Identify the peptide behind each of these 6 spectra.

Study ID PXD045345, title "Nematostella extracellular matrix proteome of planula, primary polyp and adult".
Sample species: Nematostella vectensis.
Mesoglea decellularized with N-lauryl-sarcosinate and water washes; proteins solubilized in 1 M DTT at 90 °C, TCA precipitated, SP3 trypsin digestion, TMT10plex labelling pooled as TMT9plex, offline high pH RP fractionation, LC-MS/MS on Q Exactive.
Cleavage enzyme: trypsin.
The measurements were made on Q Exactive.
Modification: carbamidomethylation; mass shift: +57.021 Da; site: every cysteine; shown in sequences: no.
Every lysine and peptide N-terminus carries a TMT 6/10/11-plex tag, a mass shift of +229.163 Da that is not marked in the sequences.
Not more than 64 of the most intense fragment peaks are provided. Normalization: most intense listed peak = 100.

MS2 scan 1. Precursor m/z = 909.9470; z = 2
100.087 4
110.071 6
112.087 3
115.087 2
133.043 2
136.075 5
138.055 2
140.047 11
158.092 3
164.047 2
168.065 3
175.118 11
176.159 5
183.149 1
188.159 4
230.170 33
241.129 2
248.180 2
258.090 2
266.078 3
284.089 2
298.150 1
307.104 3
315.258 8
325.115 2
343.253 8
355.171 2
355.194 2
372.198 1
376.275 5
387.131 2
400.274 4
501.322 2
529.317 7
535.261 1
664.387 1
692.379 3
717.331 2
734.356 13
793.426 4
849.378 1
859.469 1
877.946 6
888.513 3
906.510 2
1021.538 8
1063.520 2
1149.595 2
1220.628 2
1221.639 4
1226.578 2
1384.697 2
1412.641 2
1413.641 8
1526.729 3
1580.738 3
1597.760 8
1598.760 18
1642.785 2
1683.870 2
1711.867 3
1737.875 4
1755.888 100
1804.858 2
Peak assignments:
  175.118 y1+ +R
  343.253 b1+ +L
  400.274 b2+ +G
  529.317 b3+ +E
  692.379 b4+ +Y
  793.426 b5+ +T
  906.510 b6+ +I
  1021.538 b7+ +D
  1149.595 b8+ +Q
  1220.628 b9+ +A
  158.092 y1-NH3+
  372.198 y4-CH4SO+
  535.261 y5-CH4SO+
  734.356 y7-CH4SO+
  849.378 y8-CH4SO+
  1226.578 y11-CH4SO+
  1412.641 y13-CH4SO+
  315.258 a1+
  501.322 a3+
  664.387 a4+
  877.946 p-CH4SO++
  112.087 imm R-NH3
  136.075 imm Y
  230.170 tag ion
Sequences that fit:
#1 LGEYTIDQAYGGM(ox)R - confident, 99%
Calculated mass: 1817.8821 Da; Neutral mass: 1817.879 Da

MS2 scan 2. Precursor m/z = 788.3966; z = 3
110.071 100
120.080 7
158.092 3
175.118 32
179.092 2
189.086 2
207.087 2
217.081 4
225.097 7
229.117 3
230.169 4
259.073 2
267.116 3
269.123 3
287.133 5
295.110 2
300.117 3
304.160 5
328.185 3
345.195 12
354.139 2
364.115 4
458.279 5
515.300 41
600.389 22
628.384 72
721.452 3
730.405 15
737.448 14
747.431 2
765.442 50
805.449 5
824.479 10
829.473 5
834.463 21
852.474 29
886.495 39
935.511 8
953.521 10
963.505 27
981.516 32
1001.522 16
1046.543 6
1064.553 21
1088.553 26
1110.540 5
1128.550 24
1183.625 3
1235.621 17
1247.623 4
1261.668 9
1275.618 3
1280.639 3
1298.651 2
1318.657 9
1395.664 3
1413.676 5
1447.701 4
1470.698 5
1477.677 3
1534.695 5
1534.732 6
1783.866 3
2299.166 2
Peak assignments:
  175.118 y1+ +R
  304.160 y2+ +E
  730.405 y6+
  829.473 y7+ +V
  886.495 y8+ +G
  1001.522 y9+ +D
  1088.553 y10+ +S
  1235.621 y11+ +F
  345.195 b1+ +D
  458.279 b2+ +L
  515.300 b3+ +G
  628.384 b4+ +I
  765.442 b5+ +H
  852.474 b6+ +S
  981.516 b7+ +E
  1128.550 b8+ +M(ox)
  1275.618 b9+ +F
  1477.677 b11+ +SD
  1534.695 b12+ +G
  158.092 y1-NH3+
  287.133 y2-NH3+
  1318.657 y12-CH4SO+
  1447.701 y13-CH4SO+
  1534.732 y14-CH4SO+
  747.431 b5-H2O+
  834.463 b6-H2O+
  963.505 b7-H2O+
  1064.553 b8-CH4SO+
  1110.540 b8-H2O+
  1298.651 b10-CH4SO+
  1413.676 b11-CH4SO+
  1470.698 b12-CH4SO+
  1783.866 b15-CH4SO+
  600.389 a4+
  737.448 a5+
  824.479 a6+
  953.521 a7+
  1247.623 a9+
  189.086 int(SE-CO)
  207.087 int(HS-H2O)
  217.081 int(SE)
  225.097 int(HS)
  229.117 int(DL)
  267.116 int(M(ox)F-CO)
  295.110 int(M(ox)F)
  328.185 int(VDL)
  354.139 int(HSE)
  364.115 int(SEM(ox))
  110.071 imm H
  120.080 imm F
  230.169 tag ion
Sequences that fit:
#1 DLGIHSEM(ox)FSDGVVDLVER - confident, 99%
Calculated mass: 2362.1678 Da; Neutral mass: 2362.168 Da

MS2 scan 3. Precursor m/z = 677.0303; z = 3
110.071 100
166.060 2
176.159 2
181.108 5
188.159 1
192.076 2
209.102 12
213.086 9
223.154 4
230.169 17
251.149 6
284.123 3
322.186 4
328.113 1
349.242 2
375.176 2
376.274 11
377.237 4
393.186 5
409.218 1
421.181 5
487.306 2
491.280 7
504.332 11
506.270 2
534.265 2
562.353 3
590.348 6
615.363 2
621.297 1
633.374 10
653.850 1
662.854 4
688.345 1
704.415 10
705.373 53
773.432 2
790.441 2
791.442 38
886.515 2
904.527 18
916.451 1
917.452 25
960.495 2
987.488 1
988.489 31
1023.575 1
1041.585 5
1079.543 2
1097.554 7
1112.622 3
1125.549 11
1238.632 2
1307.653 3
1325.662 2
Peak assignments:
  376.274 y1+ +K
  504.332 y2+ +Q
  633.374 y3+ +E
  704.415 y4+ +A
  791.442 y5+ +S
  904.527 y6+ +L
  1041.585 y7+ +H
  1112.622 y8+ +A
  662.854 y10++ +PD
  377.237 b1+ +F
  491.280 b2+ +N
  590.348 b3+ +V
  705.373 b4+ +D
  917.452 b6+ +PD
  988.489 b7+ +A
  1125.549 b8+ +H
  1238.632 b9+ +L
  1325.662 b10+ +S
  487.306 y2-NH3+
  615.363 y3-H2O+
  773.432 y5-H2O+
  886.515 y6-H2O+
  1023.575 y7-H2O+
  653.850 y10-H2O++
  688.345 b4-NH3+
  1307.653 b10-H2O+
  349.242 a1+
  562.353 a3+
  960.495 a7+
  1097.554 a8+
  181.108 int(AH-CO)
  209.102 int(AH)
  213.086 int(DP)
  223.154 int(HL-CO)
  251.149 int(HL)
  284.123 int(PDA)
  322.186 int(AHL)
  328.113 int(DPD)
  409.218 int(AHLS)
  421.181 int(PDAH)
  534.265 int(PDAHL)
  621.297 int(PDAHLS)
  110.071 imm H
  230.169 tag ion
Sequences that fit:
#1 FNVDPDAHLSAEQK - confident, 99%
Calculated mass: 2028.0682 Da; Neutral mass: 2028.069 Da

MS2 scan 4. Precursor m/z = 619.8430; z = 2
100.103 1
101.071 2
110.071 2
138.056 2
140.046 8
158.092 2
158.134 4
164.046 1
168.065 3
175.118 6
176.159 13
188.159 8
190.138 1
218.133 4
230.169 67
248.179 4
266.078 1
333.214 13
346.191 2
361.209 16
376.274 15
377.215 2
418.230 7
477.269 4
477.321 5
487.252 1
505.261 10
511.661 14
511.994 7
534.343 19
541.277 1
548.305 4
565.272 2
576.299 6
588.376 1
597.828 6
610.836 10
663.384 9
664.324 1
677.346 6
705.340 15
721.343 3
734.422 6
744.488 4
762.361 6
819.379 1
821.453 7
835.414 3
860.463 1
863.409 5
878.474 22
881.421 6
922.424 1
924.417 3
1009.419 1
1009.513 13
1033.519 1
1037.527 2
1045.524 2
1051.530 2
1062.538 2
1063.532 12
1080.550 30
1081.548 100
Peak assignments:
  376.274 y1+ +K
  477.321 y2+ +T
  534.343 y3+ +G
  663.384 y4+ +E
  734.422 y5+ +A
  821.453 y6+ +S
  878.474 y7+ +G
  361.209 b1+ +M
  418.230 b2+ +G
  505.261 b3+ +S
  576.299 b4+ +A
  705.340 b5+ +E
  762.361 b6+ +G
  863.409 b7+ +T
  860.463 y7-H2O+
  487.252 b3-H2O+
  333.214 a1+
  477.269 a3+
  548.305 a4+
  677.346 a5+
  835.414 a7+
  610.836 p-H2O++
  230.169 tag ion
Sequences that fit:
#1 MGSAEGTK - confident, 99%
Calculated mass: 1237.6742 Da; Neutral mass: 1237.671 Da

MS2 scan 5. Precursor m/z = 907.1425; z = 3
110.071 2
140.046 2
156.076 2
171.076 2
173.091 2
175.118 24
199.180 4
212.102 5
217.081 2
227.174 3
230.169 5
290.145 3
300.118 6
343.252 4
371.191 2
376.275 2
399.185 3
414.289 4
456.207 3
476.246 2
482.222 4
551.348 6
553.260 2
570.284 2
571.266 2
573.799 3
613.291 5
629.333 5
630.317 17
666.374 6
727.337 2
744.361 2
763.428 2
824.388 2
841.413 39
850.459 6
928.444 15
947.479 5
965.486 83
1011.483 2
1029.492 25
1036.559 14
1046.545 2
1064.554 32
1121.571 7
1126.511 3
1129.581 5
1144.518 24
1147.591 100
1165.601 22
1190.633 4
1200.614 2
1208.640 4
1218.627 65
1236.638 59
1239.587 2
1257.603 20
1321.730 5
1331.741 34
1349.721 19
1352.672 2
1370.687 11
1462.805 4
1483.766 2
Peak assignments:
  175.118 y1+ +R
  290.145 y2+ +D
  476.246 y4+ +SV
  630.317 y6+ +PG
  744.361 y7+ +N
  841.413 y8+ +P
  928.444 y9+ +S
  1029.492 y10+ +T
  1144.518 y11+ +D
  1257.603 y12+ +L
  1370.687 y13+ +I
  1483.766 y14+ +I
  343.252 b1+ +I
  414.289 b2+ +A
  551.348 b3+ +H
  666.374 b4+ +D
  763.428 b5+ +P
  850.459 b6+ +S
  965.486 b7+ +D
  1064.554 b8+ +V
  1165.601 b9+ +T
  1236.638 b10+ +A
  1349.721 b11+ +I
  1462.805 b12+ +I
  613.291 y6-NH3+
  727.337 y7-NH3+
  824.388 y8-NH3+
  1011.483 y10-H2O+
  1126.511 y11-H2O+
  1239.587 y12-H2O+
  1352.672 y13-H2O+
  947.479 b7-H2O+
  1046.545 b8-H2O+
  1147.591 b9-H2O+
  1218.627 b10-H2O+
  1036.559 a8+
  1208.640 a10+
  1321.730 a11+
  173.091 int(TA)
  199.180 int(II-CO)
  212.102 int(PN)
  217.081 int(DT)
  227.174 int(II)
  300.118 int(DPS)
  399.185 int(PSDV)
  456.207 int(PGSVD)
  571.266 int(PSDVTA)
  110.071 imm H
  230.169 tag ion
Sequences that fit:
#1 IAHDPSDVTAIILDTSPNPGSVDR - confident, 99%
Calculated mass: 2718.4027 Da; Neutral mass: 2718.406 Da

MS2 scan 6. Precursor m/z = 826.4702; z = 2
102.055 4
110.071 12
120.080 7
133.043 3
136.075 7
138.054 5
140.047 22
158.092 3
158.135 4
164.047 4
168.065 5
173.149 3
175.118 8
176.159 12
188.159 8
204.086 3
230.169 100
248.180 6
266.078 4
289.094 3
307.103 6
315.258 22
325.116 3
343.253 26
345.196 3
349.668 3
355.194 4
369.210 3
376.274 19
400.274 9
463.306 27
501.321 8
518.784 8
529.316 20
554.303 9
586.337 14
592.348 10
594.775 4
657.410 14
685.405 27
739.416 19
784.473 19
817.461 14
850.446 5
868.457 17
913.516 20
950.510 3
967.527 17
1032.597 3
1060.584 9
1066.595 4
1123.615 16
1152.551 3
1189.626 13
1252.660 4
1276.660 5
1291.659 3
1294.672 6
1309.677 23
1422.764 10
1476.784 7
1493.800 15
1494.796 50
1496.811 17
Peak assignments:
  376.274 y1+ +K
  463.306 y2+ +S
  592.348 y3+ +E
  739.416 y4+ +F
  868.457 y5+ +E
  967.527 y6+ +V
  1066.595 y7+ +V
  1123.615 y8+ +G
  1252.660 y9+ +E
  1309.677 y10+ +G
  343.253 b1+ +I
  400.274 b2+ +G
  529.316 b3+ +E
  586.337 b4+ +G
  685.405 b5+ +V
  784.473 b6+ +V
  913.516 b7+ +E
  1060.584 b8+ +F
  1189.626 b9+ +E
  1276.660 b10+ +S
  850.446 y5-H2O+
  1291.659 y10-H2O+
  315.258 a1+
  501.321 a3+
  657.410 a5+
  817.461 p-H2O++
  102.055 imm E
  120.080 imm F
  230.169 tag ion
Sequences that fit:
#1 IGEGVVEFESK - confident, 99%
Calculated mass: 1650.9234 Da; Neutral mass: 1650.926 Da